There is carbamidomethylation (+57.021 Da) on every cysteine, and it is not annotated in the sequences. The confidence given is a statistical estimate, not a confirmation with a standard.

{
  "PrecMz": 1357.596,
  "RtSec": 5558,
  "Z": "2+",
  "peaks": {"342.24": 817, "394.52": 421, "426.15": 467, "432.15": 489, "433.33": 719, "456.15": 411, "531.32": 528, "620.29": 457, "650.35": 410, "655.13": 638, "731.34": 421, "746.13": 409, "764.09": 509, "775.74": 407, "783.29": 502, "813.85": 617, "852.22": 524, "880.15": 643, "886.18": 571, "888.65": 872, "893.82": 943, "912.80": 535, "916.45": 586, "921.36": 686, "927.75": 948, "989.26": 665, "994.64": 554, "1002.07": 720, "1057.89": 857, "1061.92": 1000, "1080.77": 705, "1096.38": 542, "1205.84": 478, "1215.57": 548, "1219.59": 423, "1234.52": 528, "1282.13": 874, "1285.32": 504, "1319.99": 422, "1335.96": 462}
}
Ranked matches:
  GELSDDYPSLQAM[Oxidation]GWCNNEVGSLR, probability 0.60
Ion assignments: y4 = 432.15, y5 = 531.32, y8 = 888.65, y10 = 1234.52

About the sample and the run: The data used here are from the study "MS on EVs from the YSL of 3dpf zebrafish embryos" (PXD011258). The analysed material came from Danio rerio. Conditions of this sample: material: extracellular vesicles. Proteins were proteolysed with trypsin. Run on LTQ Orbitrap, fragmented with HCD. The fragment scans are low resolution (about ±0.5 m/z).